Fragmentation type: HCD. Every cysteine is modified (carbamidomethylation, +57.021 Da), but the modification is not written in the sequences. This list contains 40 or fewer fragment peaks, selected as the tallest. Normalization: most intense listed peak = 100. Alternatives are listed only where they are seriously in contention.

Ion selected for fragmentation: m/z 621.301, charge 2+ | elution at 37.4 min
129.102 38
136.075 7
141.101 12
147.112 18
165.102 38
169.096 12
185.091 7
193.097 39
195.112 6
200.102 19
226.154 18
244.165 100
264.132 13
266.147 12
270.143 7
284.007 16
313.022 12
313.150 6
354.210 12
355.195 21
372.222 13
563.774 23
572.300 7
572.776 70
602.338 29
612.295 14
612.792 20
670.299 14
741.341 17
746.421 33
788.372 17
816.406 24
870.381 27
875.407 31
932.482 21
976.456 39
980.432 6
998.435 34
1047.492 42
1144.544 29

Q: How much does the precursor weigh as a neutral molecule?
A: A neutral mass of 1240.587 Da follows from (m/z − 1.00728) × 2.

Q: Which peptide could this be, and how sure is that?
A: PPATSSEAEQPK, 0.99

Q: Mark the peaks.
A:
129.102 → y1-18
141.101 → int PA-28
147.112 → y1
169.096 → int PA
195.112 → b2
226.154 → y2-18
244.165 → y2
266.147 → b3
270.143 → int PAT
354.210 → y3-18
355.195 → y3-17
372.222 → y3
563.774 → y11-18(2+)
572.300 → y5
572.776 → y11(2+)
612.295 → precursor-18(2+)
612.792 → precursor-17(2+)
670.299 → b7
741.341 → b8
788.372 → y7
870.381 → b9
875.407 → y8
976.456 → y9
980.432 → b10-18
998.435 → b10
1047.492 → y10
1144.544 → y11

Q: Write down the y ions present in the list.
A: y1, y2, y3, y5, y7, y8, y9, y10 and y11.